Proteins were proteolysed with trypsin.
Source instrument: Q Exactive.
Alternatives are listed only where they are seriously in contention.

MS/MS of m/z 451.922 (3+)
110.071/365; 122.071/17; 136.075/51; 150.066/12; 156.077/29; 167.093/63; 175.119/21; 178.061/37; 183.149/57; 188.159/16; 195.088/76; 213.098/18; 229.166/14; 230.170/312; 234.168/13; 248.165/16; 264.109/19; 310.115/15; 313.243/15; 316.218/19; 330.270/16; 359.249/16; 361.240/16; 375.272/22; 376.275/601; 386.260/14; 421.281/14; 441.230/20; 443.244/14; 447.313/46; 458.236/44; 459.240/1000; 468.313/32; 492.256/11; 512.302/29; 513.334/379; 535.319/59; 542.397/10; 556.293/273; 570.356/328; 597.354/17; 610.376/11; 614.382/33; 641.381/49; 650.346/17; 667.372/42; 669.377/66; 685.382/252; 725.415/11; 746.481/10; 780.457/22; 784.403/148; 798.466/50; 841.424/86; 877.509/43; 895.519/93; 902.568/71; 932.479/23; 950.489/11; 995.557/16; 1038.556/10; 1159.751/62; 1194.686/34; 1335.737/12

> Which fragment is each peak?
459.24,b2
376.28,y1
513.33,y2
110.07,imm(H)
570.36,y3
230.17,intact tag
556.29,b3
685.38,y4
784.40,b5
895.52,y6
841.42,b6
195.09,internal-GH
669.38,b4
167.09,internal-GH-CO
798.47,y5
641.38,a4
877.51,y6-H2O
667.37,y4-H2O
780.46,y5-H2O
441.23,b2-H2O
316.22,a1
359.25,y1-NH3
310.12,internal-DGH

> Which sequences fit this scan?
{"[+229.1629]-NDPLDGHK[+229.1629]": "confident, 99%"}